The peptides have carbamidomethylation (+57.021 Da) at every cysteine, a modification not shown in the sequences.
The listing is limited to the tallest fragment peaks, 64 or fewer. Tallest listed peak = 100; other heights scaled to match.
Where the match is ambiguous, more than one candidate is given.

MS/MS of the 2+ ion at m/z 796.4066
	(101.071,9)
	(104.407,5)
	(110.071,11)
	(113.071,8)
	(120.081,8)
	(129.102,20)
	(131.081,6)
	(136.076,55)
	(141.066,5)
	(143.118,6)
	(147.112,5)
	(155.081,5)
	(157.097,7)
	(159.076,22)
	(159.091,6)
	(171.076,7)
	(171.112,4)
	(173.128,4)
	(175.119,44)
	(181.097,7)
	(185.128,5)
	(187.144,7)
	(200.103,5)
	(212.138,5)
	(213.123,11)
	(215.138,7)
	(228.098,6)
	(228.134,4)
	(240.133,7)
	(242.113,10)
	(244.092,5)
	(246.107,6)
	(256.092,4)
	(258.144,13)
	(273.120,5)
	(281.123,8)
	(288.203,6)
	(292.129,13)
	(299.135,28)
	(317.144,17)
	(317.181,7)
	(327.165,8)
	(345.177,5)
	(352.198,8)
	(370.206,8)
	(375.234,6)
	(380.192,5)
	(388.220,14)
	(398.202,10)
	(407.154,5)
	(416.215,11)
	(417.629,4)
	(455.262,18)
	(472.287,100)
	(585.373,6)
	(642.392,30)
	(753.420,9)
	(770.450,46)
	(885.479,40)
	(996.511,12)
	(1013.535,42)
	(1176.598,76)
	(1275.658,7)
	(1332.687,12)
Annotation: y1 175.119, y2 288.203, y3 375.234, y4 472.287, y5 585.373, y6 642.392, y7 770.450, y8 885.479, y9 1013.535, y10 1176.598, y11 1275.658, y12 1332.687, b2 159.076, b4 317.144, b5 416.215, y4-NH3 455.262, y7-NH3 753.420, y9-NH3 996.511, b2-H2O 141.066, b3-H2O 242.113, b4-H2O 299.135, b5-H2O 398.202, a2 131.081, a5 388.220, internal-GV-CO 129.102, internal-GL-CO 143.118, internal-GV 157.097, internal-GL 171.112, internal-STG-H2O 228.098, internal-TGV-H2O 240.133, internal-QD 244.092, internal-STG 246.107, internal-TGV 258.144, internal-YQ 292.129, internal-STGV 345.177, internal-YQD 407.154, immonium Q 101.071, immonium Y 136.076
Rank 1: ASTGVYQDQGLPSLR - confident
Formula: C68H110N20O24
Monoisotopic mass: 1590.8002 Da
Intensity explained: 81%
Protein: Molybdopterin adenylyltransferase (mog, A0A0H3LSU2)
Taxon: Bordetella bronchiseptica
Residues the ladder does not order: A1-S2

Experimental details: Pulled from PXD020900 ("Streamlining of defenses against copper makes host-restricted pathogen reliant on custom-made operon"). The sample was taken from Bordetella bronchiseptica. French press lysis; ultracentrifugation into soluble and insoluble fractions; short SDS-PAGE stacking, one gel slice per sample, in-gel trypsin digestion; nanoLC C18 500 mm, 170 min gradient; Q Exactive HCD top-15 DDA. The sample: material: cells; medium: Stainer-Scholte medium. The digesting enzyme was trypsin. Measurements were performed with Q Exactive as the instrument.